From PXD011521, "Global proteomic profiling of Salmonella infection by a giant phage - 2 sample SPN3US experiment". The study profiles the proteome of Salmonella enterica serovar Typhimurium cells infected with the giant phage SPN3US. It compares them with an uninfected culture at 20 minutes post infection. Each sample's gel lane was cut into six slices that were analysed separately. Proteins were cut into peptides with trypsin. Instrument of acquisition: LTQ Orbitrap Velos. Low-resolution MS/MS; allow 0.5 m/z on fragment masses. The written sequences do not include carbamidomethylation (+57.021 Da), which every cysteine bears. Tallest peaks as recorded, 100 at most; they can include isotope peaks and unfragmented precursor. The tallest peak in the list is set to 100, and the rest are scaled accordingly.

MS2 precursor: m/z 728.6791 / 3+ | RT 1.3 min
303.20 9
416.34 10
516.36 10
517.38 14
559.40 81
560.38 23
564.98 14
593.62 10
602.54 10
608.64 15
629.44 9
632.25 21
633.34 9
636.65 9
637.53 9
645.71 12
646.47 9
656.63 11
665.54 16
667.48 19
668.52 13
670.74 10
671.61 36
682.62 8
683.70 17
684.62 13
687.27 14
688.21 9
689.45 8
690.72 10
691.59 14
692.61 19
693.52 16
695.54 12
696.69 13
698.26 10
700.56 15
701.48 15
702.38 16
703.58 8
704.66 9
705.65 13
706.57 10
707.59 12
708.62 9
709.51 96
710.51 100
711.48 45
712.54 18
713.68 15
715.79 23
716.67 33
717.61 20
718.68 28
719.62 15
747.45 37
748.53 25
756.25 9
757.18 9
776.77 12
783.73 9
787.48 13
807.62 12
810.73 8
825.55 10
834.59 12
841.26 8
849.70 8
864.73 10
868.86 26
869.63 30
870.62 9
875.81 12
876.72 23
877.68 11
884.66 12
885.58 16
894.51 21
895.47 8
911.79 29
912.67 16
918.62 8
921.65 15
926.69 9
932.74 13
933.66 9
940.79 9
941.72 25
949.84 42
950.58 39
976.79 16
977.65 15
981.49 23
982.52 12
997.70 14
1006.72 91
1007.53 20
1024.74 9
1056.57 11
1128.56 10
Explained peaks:
y3+: 303.20
y4+: 416.34
y5+: 517.38
y10++: 564.98
b11++: 602.54
y6+: 632.25
y6+ iso1: 633.34
y18+++: 671.61
b13-H2O++: 710.51
y7+: 747.45
b15++: 834.59
y15++: 864.73
y8+: 894.51
y8+ iso1: 895.47
y16++: 921.65
y17++: 949.84
y9+: 981.49
y9+ iso1: 982.52
y18++: 1006.72
b10+: 1056.57
y10+: 1128.56
Best match: TALGNDYHALFSFDDTLAGR
How sure: 99%
Next best: nothing close
Modifications: none | Order not fixed by the main ion series: T1-A2, D6-L10, A18-R20